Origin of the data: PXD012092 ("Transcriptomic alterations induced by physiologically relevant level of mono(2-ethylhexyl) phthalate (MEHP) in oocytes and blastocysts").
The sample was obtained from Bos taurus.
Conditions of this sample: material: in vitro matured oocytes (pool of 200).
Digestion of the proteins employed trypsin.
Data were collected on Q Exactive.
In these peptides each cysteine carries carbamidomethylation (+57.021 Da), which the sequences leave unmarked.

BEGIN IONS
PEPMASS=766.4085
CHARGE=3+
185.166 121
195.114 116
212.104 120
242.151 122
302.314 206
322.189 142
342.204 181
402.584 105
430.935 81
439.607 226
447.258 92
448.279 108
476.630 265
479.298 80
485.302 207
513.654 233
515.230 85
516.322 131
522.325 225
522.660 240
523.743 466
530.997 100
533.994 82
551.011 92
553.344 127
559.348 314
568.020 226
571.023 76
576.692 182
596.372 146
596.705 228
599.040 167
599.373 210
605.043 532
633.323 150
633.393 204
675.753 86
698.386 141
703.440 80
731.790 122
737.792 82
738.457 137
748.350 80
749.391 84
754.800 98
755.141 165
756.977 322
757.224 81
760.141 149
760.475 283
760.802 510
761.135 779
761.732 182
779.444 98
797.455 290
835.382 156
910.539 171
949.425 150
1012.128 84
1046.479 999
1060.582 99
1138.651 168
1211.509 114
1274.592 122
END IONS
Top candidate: LVGQGATAVLLDLPNSDGETQAK - 99%
Modified residues: none; Formula: C98H165N27O36; Monoisotopic mass: 2296.1911 Da; Precursor error: +5.5 ppm; Share of listed intensity explained: 28%; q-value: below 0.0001; Organism: Bos taurus; Residues whose order the peaks leave open: L1-A8, G18-E19, T20-K23
Annotation: 447.258 is y4; 633.323 is y6; 748.350 is y7; 835.382 is y8; 949.425 is y9; 1046.479 is y10; 523.743 is y10^2; 1274.592 is y12; 698.386 is b8; 797.455 is b9; 910.539 is b10; 1138.651 is b12; 515.230 is y10-NH3^2; 779.444 is b9-H2O; 185.166 is a2; 342.204 is internal LLD